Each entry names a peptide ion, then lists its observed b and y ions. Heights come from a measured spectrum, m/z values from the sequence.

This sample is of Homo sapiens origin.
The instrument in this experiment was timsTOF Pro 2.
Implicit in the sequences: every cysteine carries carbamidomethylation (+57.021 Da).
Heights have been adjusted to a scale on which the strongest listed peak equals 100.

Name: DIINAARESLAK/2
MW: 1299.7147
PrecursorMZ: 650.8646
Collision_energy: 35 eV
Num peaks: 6
331.234 63 y(3)
774.447 89 y(7)
959.527 100 y(9)
1072.611 44 y(10)
1083.579 56 b(10)
1154.616 45 b(11)

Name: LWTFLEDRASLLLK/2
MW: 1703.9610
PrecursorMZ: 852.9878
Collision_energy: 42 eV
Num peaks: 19
260.197 19 y(2)
300.171 95 b(2)
373.281 57 y(3)
401.218 81 b(3)
486.365 50 y(4)
573.397 34 y(5)
644.434 36 y(6)
661.371 53 b(5)
790.413 81 b(6)
800.535 74 y(7)
905.440 46 b(7)
915.562 100 y(8)
1044.605 49 y(9)
1132.579 27 b(9)
1157.689 33 y(10)
1304.757 42 y(11)
1332.695 50 b(11)
1405.805 37 y(12)
1445.779 40 b(12)

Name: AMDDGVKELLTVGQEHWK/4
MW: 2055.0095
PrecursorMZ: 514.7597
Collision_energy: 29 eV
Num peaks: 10
333.192 100 y(2)
470.251 78 y(3)
599.294 52 y(4)
727.352 50 y(5)
729.369 20 b(14)++
784.374 52 y(6)
869.960 50 y(15)++
883.442 17 y(7)
959.450 30 b(9)
984.490 30 y(8)

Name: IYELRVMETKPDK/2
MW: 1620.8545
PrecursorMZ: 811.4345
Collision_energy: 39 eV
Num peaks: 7
359.193 70 y(3)
487.287 100 y(4)
675.382 36 b(5)
774.451 52 b(6)
1034.534 56 b(8)
1135.582 54 b(9)
1263.677 58 b(10)